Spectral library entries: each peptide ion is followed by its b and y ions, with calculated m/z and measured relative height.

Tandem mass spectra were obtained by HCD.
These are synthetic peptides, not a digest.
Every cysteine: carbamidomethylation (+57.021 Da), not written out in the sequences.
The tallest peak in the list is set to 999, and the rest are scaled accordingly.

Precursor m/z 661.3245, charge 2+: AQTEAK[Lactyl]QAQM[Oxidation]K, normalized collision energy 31
mz:200.103 ab:999 b2
mz:1122.546 ab:450 y9
mz:892.456 ab:317 y7
mz:493.244 ab:284 y4
mz:821.419 ab:262 y6
mz:1021.498 ab:249 y8
mz:294.148 ab:237 y2
mz:301.151 ab:233 b3
mz:147.113 ab:216 y1
mz:621.302 ab:205 y5
mz:422.207 ab:93 y3
mz:430.193 ab:58 b4
mz:501.230 ab:43 b5
mz:446.731 ab:41 y7++
mz:701.346 ab:32 b6
mz:900.442 ab:31 b8
mz:511.253 ab:14 y8++
mz:829.405 ab:11 b7
mz:561.777 ab:8 y9++
mz:1028.501 ab:5 b9
mz:588.272 ab:3 b10++
mz:415.206 ab:2 b7++

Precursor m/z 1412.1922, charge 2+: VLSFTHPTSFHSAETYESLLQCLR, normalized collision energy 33
mz:1412.696 ab:999 b13
mz:1569.758 ab:168 y13
mz:1282.646 ab:150 y10
mz:685.367 ab:144 b6
mz:889.492 ab:133 y7
mz:175.119 ab:119 y1
mz:1482.726 ab:112 y12
mz:213.160 ab:111 b2

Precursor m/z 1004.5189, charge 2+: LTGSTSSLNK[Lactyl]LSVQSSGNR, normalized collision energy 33
mz:834.406 ab:999 y8
mz:947.490 ab:677 y9
mz:1261.650 ab:611 y11
mz:1261.663 ab:611 b12
mz:1147.607 ab:435 y10
mz:648.306 ab:431 y6
mz:520.247 ab:324 y5
mz:1461.766 ab:290 y13
mz:1548.798 ab:270 y14
mz:747.374 ab:261 y7
mz:1374.734 ab:218 y12
mz:175.119 ab:147 y1
mz:433.215 ab:129 y4
mz:346.183 ab:117 y3
mz:215.139 ab:106 b2
mz:1649.845 ab:66 y15

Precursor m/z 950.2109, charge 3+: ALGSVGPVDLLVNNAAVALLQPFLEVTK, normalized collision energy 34
mz:833.477 ab:999 y7
mz:1258.741 ab:331 y11
mz:1074.619 ab:311 y9
mz:242.150 ab:266 b3
mz:1022.588 ab:230 b11
mz:185.128 ab:222 b2
mz:1187.703 ab:210 y10
mz:329.182 ab:179 b4
mz:961.535 ab:169 y8
mz:248.160 ab:156 y2
mz:476.271 ab:151 y4
mz:1121.656 ab:150 b12
mz:428.250 ab:141 b5
mz:909.504 ab:137 b10
mz:589.356 ab:126 y5
mz:347.229 ab:119 y3
mz:1357.809 ab:99 y12
mz:1235.699 ab:96 b13
mz:1260.725 ab:93 y24++
mz:485.272 ab:90 b6
mz:147.113 ab:87 y1
mz:796.420 ab:78 b9
mz:1428.846 ab:70 y13
mz:736.424 ab:57 y6
mz:681.393 ab:50 b8
mz:1491.817 ab:40 b16

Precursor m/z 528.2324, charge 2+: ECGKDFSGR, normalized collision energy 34
mz:175.119 ab:999 y1
mz:290.081 ab:809 b2
mz:581.268 ab:122 y5
mz:347.102 ab:79 b3
mz:466.241 ab:56 y4
mz:766.384 ab:36 y7
mz:475.197 ab:17 b4
mz:232.140 ab:15 y2

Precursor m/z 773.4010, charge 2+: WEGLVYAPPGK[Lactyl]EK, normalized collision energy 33
mz:727.398 ab:999 y6
mz:373.151 ab:233 b3
mz:961.499 ab:217 y8
mz:798.436 ab:204 y7
mz:1060.567 ab:142 y9
mz:316.129 ab:134 b2
mz:630.346 ab:125 y5
mz:1230.673 ab:86 y11
mz:486.235 ab:58 b4
mz:533.293 ab:27 y4
mz:585.303 ab:25 b5
mz:147.113 ab:22 y1
mz:476.271 ab:15 y3
mz:1359.715 ab:12 y12
mz:1173.651 ab:12 y10
mz:364.203 ab:11 y6++
mz:276.155 ab:10 y2
mz:819.404 ab:8 b7
mz:1070.531 ab:6 b10
mz:748.366 ab:4 b6

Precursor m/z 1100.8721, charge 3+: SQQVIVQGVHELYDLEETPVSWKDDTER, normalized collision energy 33
mz:1232.591 ab:999 y10
mz:344.156 ab:760 b3
mz:443.225 ab:587 b4
mz:216.098 ab:581 b2
mz:1036.469 ab:444 y8
mz:1462.681 ab:332 y12
mz:616.799 ab:313 y10++
mz:405.209 ab:305 y3
mz:520.236 ab:276 y4
mz:949.437 ab:249 y7
mz:1333.638 ab:240 y11
mz:635.263 ab:223 y5
mz:556.309 ab:223 b5
mz:763.358 ab:217 y6
mz:175.119 ab:204 y1
mz:1373.154 ab:192 y23++
mz:1181.545 ab:191 y19++
mz:1429.696 ab:158 y24++
mz:1591.724 ab:140 y13
mz:655.377 ab:123 b6
mz:518.738 ab:109 y8++
mz:1259.590 ab:106 y21++
mz:1704.807 ab:105 y14
mz:1135.538 ab:98 y9
mz:1819.834 ab:80 y15
mz:1596.802 ab:72 b14
mz:796.365 ab:64 y13++
mz:1231.079 ab:58 y20++
mz:667.323 ab:57 y11++
mz:1113.016 ab:45 y18++
mz:304.162 ab:37 y2

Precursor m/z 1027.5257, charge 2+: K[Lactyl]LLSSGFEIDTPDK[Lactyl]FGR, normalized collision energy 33
mz:892.452 ab:999 y7
mz:314.207 ab:802 b2
mz:1627.760 ab:700 y14
mz:427.292 ab:680 b3
mz:1007.479 ab:660 y8
mz:791.405 ab:643 y6
mz:579.325 ab:531 y4
mz:1540.728 ab:511 y13
mz:1453.696 ab:474 y12
mz:1120.563 ab:464 y9
mz:1249.606 ab:442 y10
mz:1740.844 ab:380 y15
mz:1396.674 ab:272 y11
mz:175.119 ab:171 y1
mz:232.140 ab:144 y2
mz:379.209 ab:137 y3
mz:514.324 ab:69 b4
mz:694.352 ab:64 y5
mz:934.488 ab:58 b8
mz:1853.928 ab:35 y16
mz:658.377 ab:25 b6
mz:625.307 ab:22 y10++
mz:601.356 ab:20 b5

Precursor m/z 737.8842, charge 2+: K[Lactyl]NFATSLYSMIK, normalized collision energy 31
mz:315.166 ab:999 b2
mz:1160.602 ab:616 y10
mz:462.235 ab:594 b3
mz:1013.534 ab:515 y9
mz:942.496 ab:494 y8
mz:841.449 ab:332 y7
mz:478.269 ab:295 y4
mz:147.113 ab:248 y1
mz:641.333 ab:217 y5
mz:1274.645 ab:196 y11
mz:260.197 ab:186 y2
mz:391.237 ab:121 y3
mz:754.417 ab:118 y6
mz:533.272 ab:100 b4
mz:834.436 ab:24 b7
mz:997.499 ab:23 b8
mz:634.320 ab:21 b5
mz:721.352 ab:17 b6
mz:417.721 ab:16 b7++
mz:507.270 ab:9 y9++
mz:1084.531 ab:5 b9
mz:471.752 ab:3 y8++

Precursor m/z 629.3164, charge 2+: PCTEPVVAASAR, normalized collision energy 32
mz:770.452 ab:999 y8
mz:1000.542 ab:411 y10
mz:258.091 ab:400 b2
mz:175.119 ab:262 y1
mz:475.262 ab:168 y5
mz:899.495 ab:165 y9
mz:359.138 ab:145 b3
mz:673.399 ab:131 y7
mz:488.181 ab:125 b4
mz:1160.573 ab:96 y11
mz:585.234 ab:49 b5
mz:246.156 ab:26 y2
mz:574.331 ab:23 y6
mz:404.225 ab:22 y4
mz:783.371 ab:11 b7

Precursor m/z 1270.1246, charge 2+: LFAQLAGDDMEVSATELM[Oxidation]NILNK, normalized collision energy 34
mz:261.156 ab:999 y2
mz:261.160 ab:999 b2
mz:460.255 ab:573 b4
mz:374.240 ab:521 y3
mz:332.197 ab:500 b3
mz:1249.646 ab:274 y11
mz:861.486 ab:242 y7
mz:748.402 ab:240 y6
mz:147.113 ab:198 y1

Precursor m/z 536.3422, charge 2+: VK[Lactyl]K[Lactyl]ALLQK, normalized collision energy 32
mz:772.493 ab:999 y6
mz:300.192 ab:524 b2
mz:572.377 ab:469 y5
mz:486.808 ab:462 y7++
mz:147.113 ab:355 y1
mz:972.609 ab:265 y7
mz:388.255 ab:249 y3
mz:501.340 ab:237 y4
mz:275.171 ab:207 y2
mz:500.308 ab:200 b3
mz:684.429 ab:143 b5
mz:571.345 ab:107 b4
mz:797.513 ab:61 b6
mz:386.750 ab:20 y6++
mz:925.572 ab:14 b7
mz:342.718 ab:4 b5++

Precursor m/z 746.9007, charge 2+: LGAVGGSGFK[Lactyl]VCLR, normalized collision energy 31
mz:746.383 ab:999 b9
mz:242.150 ab:250 b3
mz:175.119 ab:174 y1
mz:171.113 ab:161 b2
mz:1152.583 ab:124 y10
mz:1095.562 ab:72 y9
mz:288.203 ab:60 y2
mz:1205.598 ab:55 b12
mz:951.508 ab:46 y7
mz:661.848 ab:41 y12++
mz:542.293 ab:31 b7
mz:341.218 ab:28 b4
mz:1318.682 ab:14 b13
mz:1322.688 ab:8 y12
mz:603.303 ab:7 b12++
mz:1251.651 ab:5 y11
mz:519.774 ab:4 y8++
mz:476.258 ab:3 y7++
mz:599.315 ab:3 b8
mz:946.499 ab:2 b10